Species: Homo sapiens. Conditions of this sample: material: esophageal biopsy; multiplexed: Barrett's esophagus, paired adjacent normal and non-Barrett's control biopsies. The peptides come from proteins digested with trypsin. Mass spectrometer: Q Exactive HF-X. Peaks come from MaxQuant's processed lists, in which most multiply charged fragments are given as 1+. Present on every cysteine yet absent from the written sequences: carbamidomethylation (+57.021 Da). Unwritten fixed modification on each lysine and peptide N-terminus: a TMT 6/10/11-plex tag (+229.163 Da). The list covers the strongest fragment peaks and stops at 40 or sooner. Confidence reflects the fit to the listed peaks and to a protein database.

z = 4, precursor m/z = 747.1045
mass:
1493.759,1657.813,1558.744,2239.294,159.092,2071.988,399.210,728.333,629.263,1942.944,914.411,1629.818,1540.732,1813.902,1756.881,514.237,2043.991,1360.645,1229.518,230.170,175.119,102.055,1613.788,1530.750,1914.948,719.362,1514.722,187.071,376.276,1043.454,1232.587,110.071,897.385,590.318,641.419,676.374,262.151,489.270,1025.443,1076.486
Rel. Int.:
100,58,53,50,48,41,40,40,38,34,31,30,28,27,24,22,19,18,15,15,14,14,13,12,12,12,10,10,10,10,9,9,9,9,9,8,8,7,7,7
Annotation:
immonium E 102.055
immonium H 110.071
immonium W 159.092
y1+ 175.119
int. EG 187.071
intact tag 230.170
y2+ 262.151
y3+ 399.210
b2+ 489.270
y4+ 514.237
b3+ 590.318
y5+ 629.263
b4+ 719.362
y6+ 728.333
y7-NH3+ 897.385
y7+ 914.411
y8-H2O+ 1025.443
y8+ 1043.454
b8+ 1076.486
y10+ 1229.518
b9+ 1232.587
b10+ 1360.645
a12+ 1530.750
b12-H2O+ 1540.732
b12+ 1558.744
a13+ 1629.818
b13+ 1657.813
b14+ 1756.881
b15+ 1813.902
a16+ 1914.948
b16+ 1942.944
a17+ 2043.991
b17+ 2071.988
Proposed peptide: CVTEGQGDRQPTVVGEEWVDDHSR - firm
Matched intensity: 79%; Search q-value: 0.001; Protein match: Cornulin (CRNN, Q9UBG3); Residues: 425-448; Taxon: Homo sapiens; Observed mass: 2984.389 Da; Order not fixed by the main ion series: C1-V2, G5-D8, P11-T12